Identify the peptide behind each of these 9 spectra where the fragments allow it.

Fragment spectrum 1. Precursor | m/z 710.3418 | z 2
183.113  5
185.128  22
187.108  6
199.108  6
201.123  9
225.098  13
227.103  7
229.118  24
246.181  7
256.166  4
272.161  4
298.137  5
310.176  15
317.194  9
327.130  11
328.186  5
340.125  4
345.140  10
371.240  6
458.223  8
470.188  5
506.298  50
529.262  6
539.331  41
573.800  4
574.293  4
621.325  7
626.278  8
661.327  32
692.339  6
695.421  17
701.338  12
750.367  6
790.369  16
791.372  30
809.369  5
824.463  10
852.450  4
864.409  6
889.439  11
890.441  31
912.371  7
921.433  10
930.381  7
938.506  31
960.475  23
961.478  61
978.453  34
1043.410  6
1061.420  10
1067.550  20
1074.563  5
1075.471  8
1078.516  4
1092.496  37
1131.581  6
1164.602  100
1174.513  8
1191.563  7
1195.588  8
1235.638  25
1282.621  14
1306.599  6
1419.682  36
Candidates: {"HSDLDTSSSMIVK": 0.90}
What each peak is: 225.098 -> b2; 246.181 -> y2; 340.125 -> b3; 701.338 -> p-H2O++; 852.450 -> y8; 912.371 -> b9-H2O; 930.381 -> b9; 1043.410 -> b10-H2O; 1061.420 -> b10; 1174.513 -> b11; 1195.588 -> y11; 1282.621 -> y12; 1419.682 -> p

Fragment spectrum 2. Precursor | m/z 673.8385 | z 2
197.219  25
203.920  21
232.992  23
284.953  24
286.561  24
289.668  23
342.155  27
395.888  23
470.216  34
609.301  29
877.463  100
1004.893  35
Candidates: {"FGHQPTSSVASTK": 0.60}
What each peak is: 342.155 -> b3; 470.216 -> b4; 877.463 -> y9

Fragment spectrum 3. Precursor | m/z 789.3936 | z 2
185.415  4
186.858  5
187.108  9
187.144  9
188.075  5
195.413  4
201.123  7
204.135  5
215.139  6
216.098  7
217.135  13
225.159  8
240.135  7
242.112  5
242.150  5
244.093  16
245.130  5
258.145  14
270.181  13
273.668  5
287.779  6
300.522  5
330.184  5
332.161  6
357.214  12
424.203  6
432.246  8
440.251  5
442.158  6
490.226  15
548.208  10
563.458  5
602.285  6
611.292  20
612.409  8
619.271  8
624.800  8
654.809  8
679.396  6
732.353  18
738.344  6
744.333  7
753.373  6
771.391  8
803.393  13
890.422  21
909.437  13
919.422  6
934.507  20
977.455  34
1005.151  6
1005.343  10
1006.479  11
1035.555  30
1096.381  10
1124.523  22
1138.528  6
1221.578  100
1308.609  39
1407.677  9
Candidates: {"VAVSPFSSALEGEER": 0.99}
What each peak is: 187.108 -> internal VS; 217.135 -> internal PF-CO; 240.135 -> internal AVS-H2O; 245.130 -> internal PF; 258.145 -> internal AVS; 270.181 -> b3; 332.161 -> internal SPF; 357.214 -> b4; 490.226 -> y4; 602.285 -> y11-H2O++; 611.292 -> y11++; 619.271 -> y5; 654.809 -> y12++; 732.353 -> y6; 803.393 -> y7; 890.422 -> y8; 977.455 -> y9; 1124.523 -> y10; 1221.578 -> y11; 1308.609 -> y12; 1407.677 -> y13

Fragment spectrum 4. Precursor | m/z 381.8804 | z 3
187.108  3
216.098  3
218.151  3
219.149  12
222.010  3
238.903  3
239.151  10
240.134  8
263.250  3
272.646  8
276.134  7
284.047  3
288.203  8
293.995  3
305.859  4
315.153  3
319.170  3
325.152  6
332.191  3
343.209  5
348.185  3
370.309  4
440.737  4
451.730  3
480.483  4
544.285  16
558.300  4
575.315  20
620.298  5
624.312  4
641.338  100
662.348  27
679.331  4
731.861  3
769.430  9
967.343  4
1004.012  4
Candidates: {"VFQKPPQGSR": 0.90}
What each peak is: 219.149 -> a2; 272.646 -> y5++; 276.134 -> internal FQ; 319.170 -> y3; 440.737 -> y8-NH3++; 544.285 -> y5; 624.312 -> y6-NH3; 641.338 -> y6; 769.430 -> y7

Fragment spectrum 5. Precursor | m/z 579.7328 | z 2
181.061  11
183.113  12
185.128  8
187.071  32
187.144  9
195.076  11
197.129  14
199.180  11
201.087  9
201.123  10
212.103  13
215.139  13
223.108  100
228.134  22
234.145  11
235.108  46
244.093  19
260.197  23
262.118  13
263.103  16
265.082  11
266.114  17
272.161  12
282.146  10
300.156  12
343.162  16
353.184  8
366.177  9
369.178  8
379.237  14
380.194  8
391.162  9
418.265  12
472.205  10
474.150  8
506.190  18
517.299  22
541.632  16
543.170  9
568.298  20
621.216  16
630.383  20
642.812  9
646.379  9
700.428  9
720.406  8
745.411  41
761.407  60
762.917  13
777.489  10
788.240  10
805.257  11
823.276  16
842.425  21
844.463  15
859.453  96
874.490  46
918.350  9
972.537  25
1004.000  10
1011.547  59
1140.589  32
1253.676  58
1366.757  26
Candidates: {"DFNEDDSLFG": 0.99}
What each peak is: 223.108 -> y2; 235.108 -> a2; 263.103 -> b2; 506.190 -> b4; 621.216 -> b5; 805.257 -> b7-H2O; 823.276 -> b7; 918.350 -> b8-H2O

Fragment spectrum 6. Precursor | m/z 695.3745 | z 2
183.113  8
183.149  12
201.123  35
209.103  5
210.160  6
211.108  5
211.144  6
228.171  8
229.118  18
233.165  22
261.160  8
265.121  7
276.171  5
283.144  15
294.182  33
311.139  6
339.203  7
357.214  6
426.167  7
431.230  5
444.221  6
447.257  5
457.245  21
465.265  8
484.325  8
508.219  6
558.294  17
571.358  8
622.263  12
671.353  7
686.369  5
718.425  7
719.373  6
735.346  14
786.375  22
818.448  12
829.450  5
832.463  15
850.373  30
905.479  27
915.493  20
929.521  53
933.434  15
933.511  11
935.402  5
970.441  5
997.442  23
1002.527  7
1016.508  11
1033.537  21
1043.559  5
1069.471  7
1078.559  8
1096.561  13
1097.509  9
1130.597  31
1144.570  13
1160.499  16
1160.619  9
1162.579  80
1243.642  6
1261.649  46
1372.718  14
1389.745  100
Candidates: {"KVEQSFLTYFK": 0.99}
What each peak is: 201.123 -> internal VE-CO; 210.160 -> b2-H2O; 211.108 -> internal VE-H2O; 211.144 -> b2-NH3; 228.171 -> b2; 229.118 -> internal VE; 233.165 -> internal FL-CO; 261.160 -> internal FL; 265.121 -> internal TY; 276.171 -> y2-H2O; 283.144 -> internal YF-CO; 294.182 -> y2; 311.139 -> internal YF; 339.203 -> b3-H2O; 357.214 -> b3; 457.245 -> y3; 558.294 -> y4; 686.369 -> p-H2O++; 719.373 -> b6; 818.448 -> y6; 832.463 -> b7; 905.479 -> y7; 915.493 -> b8-H2O; 933.511 -> b8; 1016.508 -> y8-NH3; 1033.537 -> y8; 1078.559 -> b9-H2O; 1096.561 -> b9; 1144.570 -> y9-H2O; 1162.579 -> y9; 1243.642 -> b10; 1261.649 -> y10; 1389.745 -> p

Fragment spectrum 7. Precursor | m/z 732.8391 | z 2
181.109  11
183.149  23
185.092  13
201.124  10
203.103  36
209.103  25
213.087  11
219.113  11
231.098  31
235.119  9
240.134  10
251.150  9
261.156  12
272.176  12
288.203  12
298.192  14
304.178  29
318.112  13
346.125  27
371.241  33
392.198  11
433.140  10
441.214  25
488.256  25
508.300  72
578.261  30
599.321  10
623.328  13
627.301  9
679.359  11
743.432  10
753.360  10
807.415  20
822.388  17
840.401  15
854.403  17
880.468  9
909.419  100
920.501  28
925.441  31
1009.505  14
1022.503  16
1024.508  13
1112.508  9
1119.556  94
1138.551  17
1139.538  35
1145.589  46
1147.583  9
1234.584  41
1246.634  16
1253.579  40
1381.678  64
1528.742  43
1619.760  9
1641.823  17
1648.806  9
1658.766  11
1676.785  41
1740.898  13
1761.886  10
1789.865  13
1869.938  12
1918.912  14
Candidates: {"TEDPISMLGEMNK": 0.99}
What each peak is: 203.103 -> a2; 213.087 -> b2-H2O; 231.098 -> b2; 261.156 -> y2; 318.112 -> internal GEM; 346.125 -> b3; 392.198 -> y3; 578.261 -> y5; 599.321 -> internal PISMLG; 822.388 -> y7; 909.419 -> y8; 1022.503 -> y9; 1119.556 -> y10; 1234.584 -> y11

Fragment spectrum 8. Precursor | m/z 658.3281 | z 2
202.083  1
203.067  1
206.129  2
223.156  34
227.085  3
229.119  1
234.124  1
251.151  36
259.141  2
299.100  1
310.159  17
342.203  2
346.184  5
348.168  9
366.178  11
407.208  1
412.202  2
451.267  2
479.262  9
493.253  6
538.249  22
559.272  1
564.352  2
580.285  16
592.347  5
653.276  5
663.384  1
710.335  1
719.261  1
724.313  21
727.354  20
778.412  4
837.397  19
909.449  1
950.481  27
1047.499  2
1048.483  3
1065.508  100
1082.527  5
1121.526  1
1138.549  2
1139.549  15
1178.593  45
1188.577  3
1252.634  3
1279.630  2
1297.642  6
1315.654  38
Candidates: {"HLDLIADMMTR": 0.99}
What each peak is: 223.156 -> a2; 229.119 -> internal LD; 251.151 -> b2; 259.141 -> y2-NH3; 342.203 -> internal LDL; 348.168 -> b3-H2O; 366.178 -> b3; 407.208 -> y3; 451.267 -> a4; 479.262 -> b4; 538.249 -> y4; 564.352 -> a5; 592.347 -> b5; 653.276 -> y5; 663.384 -> b6; 724.313 -> y6; 778.412 -> b7; 837.397 -> y7; 909.449 -> b8; 950.481 -> y8; 1047.499 -> y9-H2O; 1048.483 -> y9-NH3; 1065.508 -> y9; 1178.593 -> y10; 1315.654 -> p

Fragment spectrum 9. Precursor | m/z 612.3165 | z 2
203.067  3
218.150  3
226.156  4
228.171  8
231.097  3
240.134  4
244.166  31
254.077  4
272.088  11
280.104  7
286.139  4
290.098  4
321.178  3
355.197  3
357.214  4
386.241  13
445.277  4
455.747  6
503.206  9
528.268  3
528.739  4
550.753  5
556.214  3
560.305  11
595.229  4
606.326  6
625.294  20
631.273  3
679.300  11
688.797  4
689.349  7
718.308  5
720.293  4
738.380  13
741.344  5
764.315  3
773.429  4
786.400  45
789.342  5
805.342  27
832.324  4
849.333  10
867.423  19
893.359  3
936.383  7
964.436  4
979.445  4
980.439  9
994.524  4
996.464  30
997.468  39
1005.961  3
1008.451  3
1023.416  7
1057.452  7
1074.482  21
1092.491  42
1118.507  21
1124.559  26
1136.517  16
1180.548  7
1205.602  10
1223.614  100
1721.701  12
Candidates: {"VKEELGYTER": 0.99}
What each peak is: 228.171 -> b2; 357.214 -> b3; 625.294 -> y5; 738.380 -> y6; 867.423 -> y7; 979.445 -> y8-NH3; 996.464 -> y8; 1124.559 -> y9

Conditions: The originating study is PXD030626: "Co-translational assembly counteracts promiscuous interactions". This one is from Saccharomyces cerevisiae. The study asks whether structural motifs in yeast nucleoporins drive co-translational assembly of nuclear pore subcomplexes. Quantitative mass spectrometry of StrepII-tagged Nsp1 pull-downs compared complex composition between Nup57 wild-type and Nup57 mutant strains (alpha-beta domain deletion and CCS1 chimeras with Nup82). For digestion, trypsin was used. The data come from Orbitrap Fusion Lumos. Fragment m/z values are singly charged equivalents where a charge could be assigned, and as recorded otherwise.